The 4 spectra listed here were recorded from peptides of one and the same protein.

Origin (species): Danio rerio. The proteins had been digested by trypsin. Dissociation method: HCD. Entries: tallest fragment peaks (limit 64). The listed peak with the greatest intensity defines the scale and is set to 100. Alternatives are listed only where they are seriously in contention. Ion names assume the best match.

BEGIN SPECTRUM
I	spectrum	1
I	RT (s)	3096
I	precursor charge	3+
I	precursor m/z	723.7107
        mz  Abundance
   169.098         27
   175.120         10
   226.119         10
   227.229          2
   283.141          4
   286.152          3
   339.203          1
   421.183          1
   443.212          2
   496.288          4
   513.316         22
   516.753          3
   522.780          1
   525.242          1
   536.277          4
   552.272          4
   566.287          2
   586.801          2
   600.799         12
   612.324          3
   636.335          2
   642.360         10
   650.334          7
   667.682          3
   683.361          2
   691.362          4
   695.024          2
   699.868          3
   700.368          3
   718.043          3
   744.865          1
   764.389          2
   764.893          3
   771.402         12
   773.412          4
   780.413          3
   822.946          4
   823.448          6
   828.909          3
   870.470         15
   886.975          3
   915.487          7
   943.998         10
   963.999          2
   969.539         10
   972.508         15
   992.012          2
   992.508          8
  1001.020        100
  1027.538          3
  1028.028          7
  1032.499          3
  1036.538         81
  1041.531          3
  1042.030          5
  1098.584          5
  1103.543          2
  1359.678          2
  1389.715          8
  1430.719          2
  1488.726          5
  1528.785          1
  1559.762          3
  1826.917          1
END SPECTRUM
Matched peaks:
y1 +R: 175.120
y4 +PIQ: 513.316
y5 +E: 642.360
y6 +E: 771.402
y7 +V: 870.470
y8 +V: 969.539
y9 +E: 1098.584
y12 +PGH: 1389.715
y13^2 +R: 773.412
y14^2 +V: 822.946
y15^2 +Q: 886.975
y16^2 +G: 915.487
y17^2 +G: 943.998
y18^2 +G: 972.508
y19^2 +G: 1001.020
y19^3: 667.682
y20^2 +A: 1036.538
y20^3: 691.362
b2 +PA: 169.098
b3 +G: 226.119
b4 +G: 283.141
b7 +GGQ: 525.242
b9 +VR: 780.413
b12^2 +PGH: 536.277
b13^2 +E: 600.799
b14^2 +V: 650.334
b15^2 +V: 699.868
b16^2 +E: 764.389
b17^2 +E: 828.909
y2-17: 286.152
y4-17: 496.288
y13-17: 1528.785
y13-17^2: 764.893
y18-17^2: 963.999
y19-18^2: 992.012
y19-17^2: 992.508
y20-18^2: 1027.538
y20-17^2: 1028.028
p-17^3: 718.043
PIQ internal: 339.203
PGHE internal: 421.183
b15^2+i: 700.368
y14^2+i: 823.448
Best match: PAGGGGQVRPGHEVVEEPIQR (firm)

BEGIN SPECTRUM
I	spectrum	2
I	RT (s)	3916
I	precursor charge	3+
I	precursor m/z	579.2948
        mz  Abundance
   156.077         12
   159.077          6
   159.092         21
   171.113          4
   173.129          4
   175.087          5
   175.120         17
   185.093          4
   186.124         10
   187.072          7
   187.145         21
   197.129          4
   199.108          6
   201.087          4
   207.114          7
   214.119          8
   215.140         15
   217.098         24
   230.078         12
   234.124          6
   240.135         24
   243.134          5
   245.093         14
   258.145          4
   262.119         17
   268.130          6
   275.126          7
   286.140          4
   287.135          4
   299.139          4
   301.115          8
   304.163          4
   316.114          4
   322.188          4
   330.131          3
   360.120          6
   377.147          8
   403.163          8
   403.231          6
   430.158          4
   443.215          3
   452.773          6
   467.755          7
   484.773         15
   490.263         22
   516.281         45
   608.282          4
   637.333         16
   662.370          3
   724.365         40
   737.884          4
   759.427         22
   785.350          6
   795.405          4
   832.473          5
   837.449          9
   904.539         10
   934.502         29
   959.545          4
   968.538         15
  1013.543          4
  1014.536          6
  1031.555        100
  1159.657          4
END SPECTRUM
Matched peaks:
y1 +R: 175.120
y2 +E: 304.163
y3 +V: 403.231
y4 +S: 490.263
y5 +F: 637.333
y6 +S: 724.365
y7 +L: 837.449
y8 +P: 934.502
y8^2: 467.755
y9 +P: 1031.555
y9^2: 516.281
y10 +K: 1159.657
y13^2 +DAE: 737.884
b2 +FN: 262.119
b3 +D: 377.147
y2-17: 287.135
y9-18: 1013.543
y9-17: 1014.536
b2-17: 245.093
b3-17: 360.120
b7-17: 785.350
a2: 234.124
DA-28 internal: 159.077
DA internal: 187.072
AE internal: 201.087
ND internal: 230.078
EK-18 internal: 240.135
EK internal: 258.145
NDA internal: 301.115
DAE internal: 316.114
NDAE internal: 430.158
Best match: FNDAEKPPLSFSVER (firm)

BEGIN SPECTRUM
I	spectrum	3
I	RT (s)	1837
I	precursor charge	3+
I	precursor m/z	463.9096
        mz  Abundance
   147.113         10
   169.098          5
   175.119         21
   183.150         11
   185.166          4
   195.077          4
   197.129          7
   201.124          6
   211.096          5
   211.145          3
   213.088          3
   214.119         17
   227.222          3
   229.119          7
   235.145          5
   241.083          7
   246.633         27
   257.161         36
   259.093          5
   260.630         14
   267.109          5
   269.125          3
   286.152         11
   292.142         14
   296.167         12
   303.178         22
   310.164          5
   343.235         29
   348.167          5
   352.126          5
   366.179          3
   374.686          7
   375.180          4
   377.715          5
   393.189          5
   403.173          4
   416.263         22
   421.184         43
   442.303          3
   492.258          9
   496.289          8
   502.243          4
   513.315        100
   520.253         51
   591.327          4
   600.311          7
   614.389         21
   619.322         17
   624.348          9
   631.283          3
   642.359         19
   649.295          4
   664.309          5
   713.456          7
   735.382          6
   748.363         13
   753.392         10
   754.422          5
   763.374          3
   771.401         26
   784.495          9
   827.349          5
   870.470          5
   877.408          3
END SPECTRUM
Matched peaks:
y1 +R: 175.119
y2 +Q: 303.178
y3 +I: 416.263
y4 +P: 513.315
y4^2: 257.161
y5 +E: 642.359
y6 +E: 771.401
y7 +V: 870.470
b3 +PGH: 292.142
b4 +E: 421.184
b4^2: 211.096
b5 +V: 520.253
b5^2: 260.630
b6 +V: 619.322
b6^2: 310.164
b7 +E: 748.363
b7^2: 374.686
b8 +E: 877.408
y2-17: 286.152
y4-17: 496.289
y5-18: 624.348
y6-18: 753.392
b4-18: 403.173
b5-18: 502.243
a4: 393.189
a5: 492.258
a6: 591.327
PI-28 internal: 183.150
EV-28 internal: 201.124
PI internal: 211.145
EV internal: 229.119
EE-18 internal: 241.083
EE internal: 259.093
HE internal: 267.109
HEV-18 internal: 348.167
HEV internal: 366.179
Best match: PGHEVVEEPIQR (firm)

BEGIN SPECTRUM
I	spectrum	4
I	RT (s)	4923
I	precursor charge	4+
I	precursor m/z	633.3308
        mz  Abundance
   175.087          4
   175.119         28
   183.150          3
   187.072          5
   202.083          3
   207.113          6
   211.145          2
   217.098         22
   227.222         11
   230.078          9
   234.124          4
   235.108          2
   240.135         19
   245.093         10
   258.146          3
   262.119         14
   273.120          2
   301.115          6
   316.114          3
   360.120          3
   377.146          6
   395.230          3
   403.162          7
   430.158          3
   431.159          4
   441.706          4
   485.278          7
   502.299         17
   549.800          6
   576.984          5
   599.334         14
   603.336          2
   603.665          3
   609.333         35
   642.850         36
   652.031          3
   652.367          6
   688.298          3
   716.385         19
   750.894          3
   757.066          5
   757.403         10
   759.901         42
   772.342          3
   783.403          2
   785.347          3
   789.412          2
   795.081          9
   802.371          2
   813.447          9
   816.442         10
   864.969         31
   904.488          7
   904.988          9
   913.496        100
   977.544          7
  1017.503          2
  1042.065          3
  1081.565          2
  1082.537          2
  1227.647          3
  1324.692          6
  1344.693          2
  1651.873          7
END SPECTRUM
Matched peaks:
y1 +R: 175.119
y4 +VLD: 502.299
y7 +PVD: 813.447
y8^2 +R: 485.278
y9^2 +E: 549.800
y10^2 +V: 599.334
y11^2 +S: 642.850
y13^2 +SF: 759.901
y14^2 +L: 816.442
y15^2 +P: 864.969
y15^3: 576.984
y16^2 +P: 913.496
y16^3: 609.333
y17^2 +K: 977.544
y17^3: 652.031
y18^2 +E: 1042.065
y20^3 +DA: 757.066
y21^3 +N: 795.081
b2 +FN: 262.119
b3 +D: 377.146
b7: 802.371
y2-17: 273.120
y9-17: 1081.565
y13-18^2: 750.894
y16-18^2: 904.488
y16-17^2: 904.988
b2-17: 245.093
b3-17: 360.120
b4-17: 431.159
b6-17: 688.298
b7-17: 785.347
b8-17^2: 441.706
a2: 234.124
PL-28 internal: 183.150
DA internal: 187.072
ND-28 internal: 202.083
SF-28 internal: 207.113
PL internal: 211.145
SF-18 internal: 217.098
ND internal: 230.078
SF internal: 235.108
EK-18 internal: 240.135
EK internal: 258.146
NDA internal: 301.115
DAE internal: 316.114
PPLS internal: 395.230
NDAE internal: 430.158
y17^3+i: 652.367
y20^3+i: 757.403
Best match: FNDAEKPPLSFSVERPVDVLDR (firm)

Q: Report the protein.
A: Intracellular hyaluronan-binding protein 4 (habp4, Q5XJA5).

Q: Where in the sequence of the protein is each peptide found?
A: PAGGGGQVRPGHEVVEEPIQR (74-94), PGHEVVEEPIQR (83-94), FNDAEKPPLSFSVER (102-116), FNDAEKPPLSFSVERPVDVLDR (102-123).

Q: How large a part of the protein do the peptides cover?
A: 43 of 347 residues, which is 12%.